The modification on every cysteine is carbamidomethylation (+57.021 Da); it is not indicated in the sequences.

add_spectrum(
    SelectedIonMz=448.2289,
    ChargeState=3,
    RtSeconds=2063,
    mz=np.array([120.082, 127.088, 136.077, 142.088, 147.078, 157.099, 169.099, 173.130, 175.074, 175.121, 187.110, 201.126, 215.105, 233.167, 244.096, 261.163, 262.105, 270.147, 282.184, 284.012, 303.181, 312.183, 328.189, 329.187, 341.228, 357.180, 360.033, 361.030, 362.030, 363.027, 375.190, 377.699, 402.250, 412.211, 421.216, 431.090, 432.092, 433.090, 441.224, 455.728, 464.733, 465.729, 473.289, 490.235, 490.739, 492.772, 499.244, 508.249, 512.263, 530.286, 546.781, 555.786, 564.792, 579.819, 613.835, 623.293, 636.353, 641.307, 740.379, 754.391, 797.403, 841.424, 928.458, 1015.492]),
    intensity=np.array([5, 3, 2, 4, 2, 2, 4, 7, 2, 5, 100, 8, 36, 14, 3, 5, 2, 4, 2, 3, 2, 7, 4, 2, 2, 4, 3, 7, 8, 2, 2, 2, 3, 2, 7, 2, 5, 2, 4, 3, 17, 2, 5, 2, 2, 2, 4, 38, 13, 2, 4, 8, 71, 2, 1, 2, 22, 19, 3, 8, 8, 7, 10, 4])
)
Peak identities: y1 +R 175.121, y2 +H 312.183, y3 +E 441.224, y4 +A 512.263, y5 +E 641.307, y6 +L 754.391, y6^2+ 377.699, y7 +S 841.424, y7^2+ 421.216, y8 +S 928.458, y8^2+ 464.733, y9 +S 1015.492, y9^2+ 508.249, y10^2+ +L 564.792, b2 +DV 215.105, b3 +L 328.189, y5-H2O 623.293, y7-H2O^2+ 412.211, y8-H2O^2+ 455.728, y9-H2O^2+ 499.244, y10-H2O^2+ 555.786, a2 187.110, internal-SS-CO 147.078, internal-LS-CO 173.130, internal-SS 175.074, internal-LS 201.126, internal-SSS-H2O 244.096, internal-SSS 262.105, internal-LSSS 375.190
Leading candidate: DVLSSSLEAEHR
Chance of being right: 99%
Also possible: -
Mods: none | Molecular formula: C55H91N17O22 | Theoretical neutral mass: 1341.6525 Da | Precursor mass error: +9.2 ppm | Bonds covered: 10 of 11 | From protein: Vasculin (GPBP1, Q86WP2) | Protein positions: 376-387 | Protein's organism: Homo sapiens | Precursor neutral mass: 1341.665 Da

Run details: Biological source: Homo sapiens. MS/MS fragmentation: HCD.